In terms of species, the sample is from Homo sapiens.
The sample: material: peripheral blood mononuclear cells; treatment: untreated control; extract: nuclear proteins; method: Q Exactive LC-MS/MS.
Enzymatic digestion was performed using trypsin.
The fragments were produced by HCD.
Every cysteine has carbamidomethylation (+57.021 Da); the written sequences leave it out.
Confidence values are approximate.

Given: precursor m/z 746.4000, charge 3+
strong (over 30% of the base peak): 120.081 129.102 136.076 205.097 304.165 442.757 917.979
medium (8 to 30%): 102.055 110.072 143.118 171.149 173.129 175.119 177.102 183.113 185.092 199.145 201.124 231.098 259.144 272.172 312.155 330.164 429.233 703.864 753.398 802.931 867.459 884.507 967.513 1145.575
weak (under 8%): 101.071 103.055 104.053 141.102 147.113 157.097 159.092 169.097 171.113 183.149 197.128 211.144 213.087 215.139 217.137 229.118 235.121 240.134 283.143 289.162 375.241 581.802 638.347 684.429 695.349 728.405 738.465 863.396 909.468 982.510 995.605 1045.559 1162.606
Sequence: FGVVTEVVMIYDAEKQRPR
Confidence in the match: very high
Theoretical neutral mass: 2236.1674 Da; Backbone bonds with an ion: 14 of 18; Protein's organism: Homo sapiens; Precursor neutral mass: 2236.178 Da; Stretches of unproven order: Y11-D12, A13-E14, K15-R17
Explained peaks: 101.071 -> Q immonium; 102.055 -> E immonium; 104.053 -> M immonium; 120.081 -> F immonium; 129.102 -> internal GV-CO; 136.076 -> Y immonium; 157.097 -> internal GV; 171.149 -> internal VV-CO; 173.129 -> internal VT-CO; 175.119 -> y1; 177.102 -> a2; 183.113 -> internal VT-H2O; 199.145 -> internal VV; 201.124 -> internal VT; 205.097 -> b2; 213.087 -> internal TE-H2O; 229.118 -> internal EV; 231.098 -> internal TE; 272.172 -> y2; 304.165 -> b3; 312.155 -> internal VTE-H2O; 330.164 -> internal VTE; 429.233 -> internal VVTE; 442.757 -> y7++; 581.802 -> y9++; 638.347 -> y10++; 684.429 -> y5; 695.349 -> y11-NH3++; 703.864 -> y11++; 753.398 -> y12++; 802.931 -> y13++; 867.459 -> y14++; 884.507 -> y7; 909.468 -> y15-NH3++; 917.979 -> y15++; 967.513 -> y16++; 982.510 -> y8-NH3; 1045.559 -> y18++; 1145.575 -> y9-NH3; 1162.606 -> y9